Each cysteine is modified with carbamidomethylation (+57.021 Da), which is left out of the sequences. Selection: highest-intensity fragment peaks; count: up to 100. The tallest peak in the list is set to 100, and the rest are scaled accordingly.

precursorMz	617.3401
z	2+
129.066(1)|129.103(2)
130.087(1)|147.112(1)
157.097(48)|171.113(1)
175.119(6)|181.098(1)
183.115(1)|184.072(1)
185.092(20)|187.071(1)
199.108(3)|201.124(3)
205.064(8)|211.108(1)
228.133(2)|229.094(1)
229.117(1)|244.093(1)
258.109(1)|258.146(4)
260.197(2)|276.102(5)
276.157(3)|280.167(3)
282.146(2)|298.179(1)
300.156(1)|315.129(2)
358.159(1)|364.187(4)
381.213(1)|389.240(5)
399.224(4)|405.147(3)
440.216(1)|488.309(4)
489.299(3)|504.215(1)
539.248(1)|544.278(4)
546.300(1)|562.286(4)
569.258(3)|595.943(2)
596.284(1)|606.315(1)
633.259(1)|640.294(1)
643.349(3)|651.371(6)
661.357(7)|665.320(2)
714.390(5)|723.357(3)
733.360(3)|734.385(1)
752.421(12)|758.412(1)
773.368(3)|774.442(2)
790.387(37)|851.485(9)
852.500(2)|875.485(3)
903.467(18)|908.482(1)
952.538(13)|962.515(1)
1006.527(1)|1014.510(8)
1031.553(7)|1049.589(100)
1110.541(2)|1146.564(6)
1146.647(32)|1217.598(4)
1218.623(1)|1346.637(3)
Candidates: {"SPPTVTYVIEK": "99%"}
Bonds covered: 10 of 10
Protein's organism: Trichoplusia ni
Observed mass: 1232.666 Da
Residues the ladder does not order: none
Peak identities: 129.10 = y1-H2O, 130.09 = y1-NH3, 147.11 = y1, 157.10 = a2, 171.11 = int(PT-CO), 181.10 = int(PT-H2O), 183.12 = int(TV-H2O), 185.09 = b2, 199.11 = int(PT), 201.12 = int(TV), 258.15 = y2-H2O, 276.16 = y2, 280.17 = int(PTV-H2O), 282.15 = b3, 298.18 = int(PTV), 364.19 = int(VTY), 389.24 = y3, 399.22 = int(PTVT), 488.31 = y4, 562.29 = int(PTVTY), 651.37 = y5, 661.36 = int(PTVTYV), 752.42 = y6, 851.49 = y7, 952.54 = y8, 1049.59 = y9, 1146.65 = y10

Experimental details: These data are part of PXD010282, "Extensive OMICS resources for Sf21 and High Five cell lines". Organisms in this study: Spodoptera frugiperda and Trichoplusia ni. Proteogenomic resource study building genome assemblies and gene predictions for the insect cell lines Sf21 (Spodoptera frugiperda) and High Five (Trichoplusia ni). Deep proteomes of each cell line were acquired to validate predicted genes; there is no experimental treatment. Cleaved with trypsin. Where isotope peaks gave a fragment's charge, it was converted to its singly charged m/z.